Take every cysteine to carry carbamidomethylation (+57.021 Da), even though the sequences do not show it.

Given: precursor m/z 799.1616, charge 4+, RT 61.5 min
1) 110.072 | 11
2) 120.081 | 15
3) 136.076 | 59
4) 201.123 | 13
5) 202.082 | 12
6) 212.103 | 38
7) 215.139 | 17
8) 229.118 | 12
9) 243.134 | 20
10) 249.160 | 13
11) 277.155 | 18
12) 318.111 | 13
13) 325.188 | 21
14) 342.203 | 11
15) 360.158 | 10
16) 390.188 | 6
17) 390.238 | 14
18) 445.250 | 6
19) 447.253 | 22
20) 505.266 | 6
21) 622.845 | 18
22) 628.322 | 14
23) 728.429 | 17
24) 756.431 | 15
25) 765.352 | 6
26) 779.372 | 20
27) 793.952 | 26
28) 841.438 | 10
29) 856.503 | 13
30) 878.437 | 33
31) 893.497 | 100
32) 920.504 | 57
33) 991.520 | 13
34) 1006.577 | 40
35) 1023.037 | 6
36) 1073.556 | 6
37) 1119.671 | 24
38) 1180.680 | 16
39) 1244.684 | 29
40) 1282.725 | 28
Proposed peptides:
  GRGPLM[+15.9949]VNSNYYAMDLLYILPTHIQAAR (probable, 90%)
Formula: C143H225N39O40S2
Error: -1.2 ppm
Explained intensity: 44%
Bond coverage: 7 of 27
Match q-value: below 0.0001
Protein: Carnitine O-palmitoyltransferase 1, liver isoform (CPT1A, P50416)
Species: Homo sapiens
Observed mass: 3192.617 Da
What each peak is:
y4 445.25
y8 893.50
y8^2 447.25
y9 1006.58
y10 1119.67
y11 1282.73
b6 628.32
b8 841.44
int. AMD 318.11
int. DLL 342.20
int. MDL 360.16
int. LLY 390.24
int. DLLY 505.27
imm H 110.07
imm Y 136.08

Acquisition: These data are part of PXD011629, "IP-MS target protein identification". Recorded for this sample: material: SDS-PAGE gel band of immunoprecipitate; treatment: immunoprecipitation with monoclonal antibody; extract: antibody pull-down, in-gel digest. The peptides come from proteins digested with trypsin. Fragmentation type: HCD.